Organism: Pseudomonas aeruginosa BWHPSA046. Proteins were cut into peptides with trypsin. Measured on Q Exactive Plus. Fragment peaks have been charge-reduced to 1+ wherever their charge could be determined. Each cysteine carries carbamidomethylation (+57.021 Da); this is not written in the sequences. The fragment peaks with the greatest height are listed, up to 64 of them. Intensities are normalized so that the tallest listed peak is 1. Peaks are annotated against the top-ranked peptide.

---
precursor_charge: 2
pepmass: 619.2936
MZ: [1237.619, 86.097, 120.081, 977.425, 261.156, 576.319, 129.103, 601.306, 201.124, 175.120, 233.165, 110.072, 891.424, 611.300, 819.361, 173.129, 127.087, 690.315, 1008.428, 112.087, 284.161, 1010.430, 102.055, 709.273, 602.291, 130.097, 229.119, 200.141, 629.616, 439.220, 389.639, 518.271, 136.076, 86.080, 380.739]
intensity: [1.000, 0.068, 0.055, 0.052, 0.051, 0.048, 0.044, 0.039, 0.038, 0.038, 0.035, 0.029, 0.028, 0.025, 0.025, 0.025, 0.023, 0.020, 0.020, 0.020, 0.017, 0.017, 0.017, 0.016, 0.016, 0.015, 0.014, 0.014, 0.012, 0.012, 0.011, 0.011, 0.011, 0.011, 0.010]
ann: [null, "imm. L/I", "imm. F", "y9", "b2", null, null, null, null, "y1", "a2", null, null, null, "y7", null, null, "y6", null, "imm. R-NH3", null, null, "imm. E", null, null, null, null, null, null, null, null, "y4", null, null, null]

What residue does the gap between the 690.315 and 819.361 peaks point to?
The two peaks differ by 129.046; this matches glutamate (E), residue mass 129.043.

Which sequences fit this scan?
LFSAEGDQQSR - 99%

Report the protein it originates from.
Phage tail assembly chaperone (ALP65_01081, Q9R317), residues 54 to 64; number of other genes with the same peptide: 1.

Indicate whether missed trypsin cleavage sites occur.
None present.